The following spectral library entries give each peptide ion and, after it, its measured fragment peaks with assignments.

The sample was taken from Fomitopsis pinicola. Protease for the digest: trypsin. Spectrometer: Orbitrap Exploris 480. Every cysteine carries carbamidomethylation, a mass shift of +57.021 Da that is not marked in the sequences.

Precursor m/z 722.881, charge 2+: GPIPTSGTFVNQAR
127.0872;271 a2
155.0820;806 b2
171.1134;154 internal PT-CO
174.4750;78
174.5074;76
182.6773;60
199.1085;171 internal PT
226.5274;153
226.5588;877
240.1711;135 a3
268.1302;57
268.1662;74 b3
343.2483;68
452.2039;66
488.2566;74 y4
587.3258;75 y5
589.3049;308 y11 2+
734.4037;128 y6
892.4694;210 y8
910.3490;71
979.4984;391 y9
1080.5583;351 y10
1081.5472;160
1177.6007;999 y11
1290.7059;78
ID confidence: confident

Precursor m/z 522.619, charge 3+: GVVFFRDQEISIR
120.0807;383 imm(F)
129.1024;999 a2
130.0650;64
136.0758;904
149.0453;118
151.0419;74
157.0972;381 b2
167.0553;130
174.3656;65
175.1193;331 y1
219.1494;234
226.1194;63
226.5378;937
226.5697;404
227.1761;66
256.1662;84 b3
258.4053;64
267.1493;90
275.1363;66
283.0508;75
299.0636;196
301.0589;303
316.1156;91
321.1906;217
332.1693;65
346.9768;105
362.0259;75
416.2695;88
488.3216;91 y4
527.2988;76
544.3254;102
582.3129;510 y9 2+
641.3729;539
655.8442;754 y10 2+
705.3829;741 y11 2+
823.3745;97
860.4510;148 y7
ID confidence: confident

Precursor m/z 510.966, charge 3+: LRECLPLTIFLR
120.0808;67 imm(F)
175.1188;256 y1
183.1492;213 internal LP-CO
187.1437;139 internal LT-CO
211.1435;84 internal LP
215.1382;96 internal LT
226.5315;85
226.5629;182
233.1635;68 internal IF-CO
253.1655;54 b2-NH3
261.1605;57 internal IF
266.1395;177
271.1750;72 y2-NH3
280.1362;96 b4 2+
288.2038;85 y2
294.1817;47 internal PLT-H2O
312.1921;59 internal PLT
322.6813;321
336.6783;52 b5 2+
371.2045;148
385.2062;115 b6 2+
399.2371;50 b3
418.2430;75 y3-NH3
421.2676;76 y7-H2O 2+
430.2713;44 y7 2+
435.2715;381 y3
468.2592;99
531.2679;96 a4
548.3552;294 y4
559.2653;593 b4
644.3544;533 a5
649.4027;999 y5
672.3495;807 b5
744.4774;102 y6-H2O
762.4850;259 y6
841.5336;140 y7-H2O
854.4915;84 a7
859.5381;374 y7
882.4933;109 b7
965.5189;66 b8-H2O
ID confidence: confident

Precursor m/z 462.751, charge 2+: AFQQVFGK
120.0807;787 imm(F)
129.1019;138 y1-H2O
147.1123;94 y1
171.0141;68
175.1189;154
187.1433;60
191.1181;414 a2
192.5285;56
199.1796;57
204.1347;182 y2
219.1125;74 b2
226.5507;999
257.1250;92 internal QQ
344.6895;81
351.2042;154 y3
359.0278;193
359.2041;66
434.2567;66
443.8141;72
450.2710;124 y4
455.0341;67
488.9106;69
578.3311;79 y5
688.3795;69
689.3658;176 y6-NH3
706.3870;86 y6
ID confidence: confident